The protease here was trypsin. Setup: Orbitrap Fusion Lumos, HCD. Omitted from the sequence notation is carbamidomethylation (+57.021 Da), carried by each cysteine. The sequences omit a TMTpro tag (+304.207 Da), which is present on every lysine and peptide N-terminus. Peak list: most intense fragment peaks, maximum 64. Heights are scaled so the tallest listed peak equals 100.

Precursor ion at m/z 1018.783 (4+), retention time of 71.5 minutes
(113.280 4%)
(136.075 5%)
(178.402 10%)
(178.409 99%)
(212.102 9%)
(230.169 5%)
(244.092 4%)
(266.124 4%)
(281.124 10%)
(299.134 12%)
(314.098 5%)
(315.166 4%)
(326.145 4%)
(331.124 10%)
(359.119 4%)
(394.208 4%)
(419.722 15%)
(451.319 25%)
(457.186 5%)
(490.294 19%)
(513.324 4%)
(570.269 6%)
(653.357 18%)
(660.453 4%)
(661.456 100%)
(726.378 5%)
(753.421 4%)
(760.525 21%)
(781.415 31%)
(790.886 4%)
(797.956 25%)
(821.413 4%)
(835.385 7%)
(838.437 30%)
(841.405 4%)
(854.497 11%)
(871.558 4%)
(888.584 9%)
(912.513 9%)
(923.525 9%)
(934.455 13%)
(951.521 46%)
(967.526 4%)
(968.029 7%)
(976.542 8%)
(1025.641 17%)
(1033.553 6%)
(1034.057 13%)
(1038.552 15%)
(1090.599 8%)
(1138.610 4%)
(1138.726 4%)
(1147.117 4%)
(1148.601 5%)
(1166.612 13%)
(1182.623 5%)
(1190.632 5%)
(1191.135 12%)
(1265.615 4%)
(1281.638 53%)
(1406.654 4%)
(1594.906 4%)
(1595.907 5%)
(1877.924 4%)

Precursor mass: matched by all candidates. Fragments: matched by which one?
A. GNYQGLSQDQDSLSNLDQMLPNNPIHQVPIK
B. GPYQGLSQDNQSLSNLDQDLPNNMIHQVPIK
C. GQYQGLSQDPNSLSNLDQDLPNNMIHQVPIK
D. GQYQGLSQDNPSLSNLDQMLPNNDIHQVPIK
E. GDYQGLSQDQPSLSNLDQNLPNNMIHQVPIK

C, GQYQGLSQDPNSLSNLDQDLPNNMIHQVPIK. The counts of b and y ions that match are 7 for A, 13 for B, 21 for C, 18 for D and 10 for E.

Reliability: 0.99
Explained peaks: 451.319 y1, 661.456 y3, 760.525 y4, 888.584 y5, 1025.641 y6, 513.324 y6^2, 1138.726 y7, 1594.906 y11, 797.956 y11^2, 854.497 y12^2, 1033.553 y15^2, 1147.117 y17^2, 1190.632 y18^2, 490.294 b2, 653.357 b3, 781.415 b4, 838.437 b5, 951.521 b6, 1038.552 b7, 1166.612 b8, 1281.638 b9, 871.558 y5-NH3, 967.526 y14-NH3^2, 1138.610 y17-NH3^2, 821.413 b5-NH3, 1148.601 b8-H2O, 753.421 a4, 923.525 a6, 212.102 int(PN), 244.092 int(QD), 266.124 int(HQ), 281.124 int(PNS-H2O), 299.134 int(PNS), 315.166 int(NSL), 326.145 int(PNN), 331.124 int(SQD), 359.119 int(DQD), 457.186 int(PNNM), 570.269 int(PNNMI), 136.075 imm(Y), 968.029 y14-NH3^2+i, 1034.057 y15^2+i, 1191.135 y18^2+i, 1595.907 y11+i